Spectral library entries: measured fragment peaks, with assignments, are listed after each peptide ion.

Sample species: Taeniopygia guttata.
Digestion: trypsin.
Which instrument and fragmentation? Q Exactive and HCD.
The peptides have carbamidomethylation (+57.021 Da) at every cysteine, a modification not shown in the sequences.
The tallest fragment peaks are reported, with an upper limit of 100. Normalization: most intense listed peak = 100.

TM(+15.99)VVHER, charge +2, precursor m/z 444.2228
-----
69.034|9%;
70.065|8%;
72.081|24% immonium V;
74.061|42% a1;
74.094|5%;
74.579|4%;
84.045|8% immonium E-H2O;
86.097|30%;
91.058|9%;
91.554|5%;
91.977|5%;
94.423|5%;
94.533|5%;
103.658|5%;
110.072|7% immonium H;
143.416|6%;
150.055|43%;
151.063|31%;
157.097|33%;
161.670|6%;
167.055|8%;
167.081|10%;
168.065|7%;
175.119|42% y1;
185.092|45% b2-CH4SO;
209.567|6%;
214.053|80%;
249.090|79% b2;
283.185|18%;
304.160|12% y2;
309.552|6%;
348.156|28% b3;
359.028|46%;
412.228|7%;
441.222|58% y3;
540.288|90% y4;
639.249|7%;
639.357|100% y5
-----
Match confidence: 0.99

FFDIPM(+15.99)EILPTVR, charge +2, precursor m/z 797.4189
-----
110.071|15%;
116.071|3%;
120.081|100% immonium F;
128.107|5%;
129.066|3%;
129.102|27%;
130.065|12%;
130.087|9%;
133.043|3%;
136.076|21%;
141.102|8%;
143.118|5%;
147.113|12%;
155.081|3%;
155.118|6%;
156.077|4%;
158.095|6% y1-NH3;
159.091|14%;
169.097|3%;
170.060|5%;
171.113|5%;
173.129|5%;
175.087|3%;
175.119|37% y1;
181.098|6%;
183.114|9%;
183.150|5%;
185.164|8%;
186.088|7%;
186.123|4%;
197.128|8%;
199.181|29%;
200.140|18%;
201.124|17%;
204.134|9%;
211.109|6%;
213.160|4%;
214.118|6%;
215.140|8%;
216.098|8%;
221.128|8%;
226.118|3%;
227.175|26%;
228.135|12%;
233.165|6%;
235.109|5%;
235.144|8%;
237.123|5%;
240.135|4%;
242.150|5%;
243.134|3%;
244.165|4%;
245.098|9%;
249.124|5%;
254.150|4%;
263.103|7%;
267.149|33% a2;
271.180|23%;
287.135|3%;
295.144|21% b2;
298.140|5%;
299.174|8%;
313.188|4%;
343.161|5%;
347.202|11%;
374.133|8%;
410.171|76% b3;
446.272|7%;
458.239|9%;
472.288|17% y4;
473.282|6%;
487.224|6% internal IPM(+15.99)E;
495.258|8%;
504.296|5% y9-CH4SO++;
536.298|16% y9++;
545.339|15%;
557.305|5%;
561.333|5%;
585.374|9% y5;
644.410|10%;
662.326|5%;
687.357|7%;
698.456|6% y6;
757.495|9%;
788.459|7%;
813.427|5%;
815.474|3%;
827.501|12% y7;
904.556|7%;
910.519|5%;
1007.586|62% y9-CH4SO;
1061.561|4%;
1062.577|5%;
1071.583|41% y9;
1182.596|6%;
1208.659|6%;
1235.697|5% y11-CH4SO;
1276.671|10%;
1277.657|5%;
1299.697|3% y11
-----
Match confidence: 0.99

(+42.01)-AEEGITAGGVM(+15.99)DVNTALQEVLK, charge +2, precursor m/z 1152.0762
-----
159.091|2%;
171.112|1% internal GI;
175.118|3%;
176.641|2%;
185.163|1%;
187.071|3% internal EG;
199.180|2%;
200.138|2%;
214.118|2% internal VN;
215.139|4% internal IT;
227.175|3%;
228.134|3%;
241.082|4% internal EE-H2O;
243.097|15% b2;
254.149|4% internal GIT-H2O;
259.093|10% internal EE;
260.197|10% y2;
272.160|7% internal GIT;
287.136|3% internal NTA;
298.104|6% internal EEG-H2O;
316.114|20% internal EEG;
325.187|2%;
339.166|2% internal QEV-H2O;
344.150|1%;
354.130|1% b3-H2O;
357.176|3% internal QEV;
359.266|6% y3;
361.154|2% internal GGVM(+15.99);
365.182|3%;
372.140|34% b3;
383.192|8%;
386.204|2% internal VNTA;
401.204|2% internal EGIT;
411.145|6%;
429.161|100% b4;
470.259|1% internal LQEV;
476.183|1% internal M(+15.99)DVN;
488.309|8% y4;
494.225|3%;
496.241|3%;
512.235|3%;
514.248|4% a5;
524.236|3% b5-H2O;
542.245|26% b5;
567.312|2%;
575.249|2%;
607.271|3%;
616.366|10% y5;
625.282|33% b6-H2O;
643.293|16% b6;
646.287|1%;
648.264|2%;
662.321|2%;
668.316|1%;
678.304|2%;
696.318|21% b7-H2O;
714.327|1% b7;
729.321|1%;
729.450|11% y6;
747.332|3%;
756.389|1%;
771.354|4% b8;
800.492|8% y7;
828.374|4% b9;
901.535|8% y8;
927.441|1% b10;
998.548|1% y9-NH3;
1015.582|19% y9;
1114.656|8% y10;
1115.635|3%;
1229.678|11% y11;
1231.561|1%;
1275.590|1%;
1312.713|8% y12-CH4SO;
1376.708|18% y12;
1411.758|2%;
1468.800|6% y14-CH4SO;
1469.781|2%;
1475.755|4%;
1525.820|18% y15-CH4SO;
1532.798|12% y14;
1571.819|2% y15-H2O;
1572.793|2% y15-NH3;
1589.822|38% y15;
1596.849|6% y16-CH4SO;
1660.860|13% y16;
1697.900|9% y17-CH4SO;
1744.862|1%;
1761.905|17% y17
-----
Match confidence: 0.99

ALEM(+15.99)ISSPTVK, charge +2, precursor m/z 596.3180
-----
83.048|2%;
84.045|5% immonium E-H2O;
84.081|16% immonium K-NH3;
86.097|100% immonium L/I;
87.056|5%;
88.040|1%;
99.092|2%;
100.076|2%;
101.071|2%;
102.055|5% immonium E;
110.071|11%;
114.056|2%;
115.051|2%;
115.087|2%;
118.087|2%;
120.081|8%;
127.087|2%;
128.071|2%;
128.082|1%;
129.102|11% y1-H2O;
130.065|1%;
130.086|6% y1-NH3;
131.119|4%;
136.076|18%;
141.102|2%;
143.119|1%;
147.113|13% y1;
150.055|2%;
155.081|1%;
157.134|19% a2;
158.092|2%;
159.092|4%;
159.113|4%;
162.055|7%;
169.097|2%;
171.112|2%;
173.128|2%;
175.119|16%;
181.132|2%;
183.113|2%;
183.150|6%;
185.078|1%;
185.129|11% b2;
185.165|2%;
187.108|2%;
189.065|2%;
191.081|2%;
195.076|2%;
199.050|1%;
199.107|1%;
199.181|4%;
200.141|1%;
201.124|2%;
204.134|5%;
207.113|5%;
207.686|2%;
211.144|2%;
215.102|2%;
223.107|1%;
227.175|1%;
242.150|2%;
255.145|2%;
259.074|4%;
262.150|1%;
264.098|2%;
277.086|2%;
281.125|2%;
282.181|1%;
283.140|10%;
285.155|2%;
314.172|2% b3;
331.666|1%;
341.143|2%;
342.178|2%;
357.189|5%;
359.204|25%;
373.179|1%;
395.128|1%;
444.280|2% y4;
461.204|2% b4;
472.290|7%;
473.287|1%;
531.306|2% y5;
618.350|12% y6;
631.335|1%;
660.304|5%;
662.328|13%;
663.322|5%;
664.334|2%;
677.307|2%;
678.321|8%;
692.299|1%;
694.319|10%;
699.408|2%;
731.428|7% y7;
747.383|2%;
777.361|2%;
813.451|6%;
867.471|2%;
957.515|2%
-----
Match confidence: 0.99

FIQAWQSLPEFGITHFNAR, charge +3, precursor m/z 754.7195
-----
157.134|5%;
159.092|38% immonium W;
169.134|7%;
170.060|5%;
171.076|5%;
171.113|6% internal GI;
172.109|7% internal QA-CO;
173.128|10% internal SL-CO;
175.119|19% y1;
182.093|6%;
183.113|6% internal SL-H2O;
185.093|3%;
185.128|5%;
185.165|10%;
187.087|5%;
187.108|5%;
187.144|5% internal IT-CO;
188.103|3% internal QS-CO;
197.129|8% internal IT-H2O;
198.087|10% internal QS-H2O;
199.108|10% internal PE-CO;
199.180|28%;
200.103|12% internal QA;
200.140|7%;
201.123|13% internal SL;
204.114|4%;
204.134|12%;
207.112|9%;
211.108|5%;
213.087|22%;
213.160|6%;
214.119|2%;
215.139|7% internal IT;
216.097|16% internal QS;
217.136|3%;
226.119|6%;
227.102|22% internal PE;
227.176|23%;
228.134|10%;
229.119|7%;
233.165|60% a2;
235.108|3%;
237.124|11%;
242.149|11% internal IQ;
258.122|7% internal AW;
261.160|22% b2;
265.119|5%;
298.119|6%;
311.171|11% internal QSL-H2O;
312.156|3%;
313.186|7% internal IQA;
315.144|18% internal WQ;
329.182|8% internal QSL;
340.260|5%;
341.180|7%;
360.154|9%;
360.198|5% y3;
369.155|7%;
374.171|5% internal PEF;
384.166|7% internal WQS-H2O;
386.181|14% internal QAW;
389.219|26% b3;
402.176|5% internal WQS;
455.202|5%;
458.241|3% y8++;
460.253|10% b4;
478.268|3%;
507.267|13% y4;
544.278|3% internal PEFGI;
561.330|5%;
566.239|5%;
644.326|15% y5;
644.826|22% y11++;
662.325|16%;
687.358|9%;
688.403|8%;
689.419|10%;
701.370|7% y12++;
745.372|28% y6;
800.412|3%;
800.901|2%;
813.420|5%;
858.462|6% y7;
889.456|8%;
901.560|4%;
913.523|16%;
914.524|26%;
915.480|30% y8;
1013.477|3%;
1061.585|3%;
1062.558|21% y9;
1063.547|10%;
1085.523|3%;
1086.540|3%;
1191.590|7% y10;
1271.622|6% y11-NH3;
1273.662|6%;
1288.644|100% y11;
1401.720|5% y12;
1488.750|13% y13
-----
Match confidence: 0.99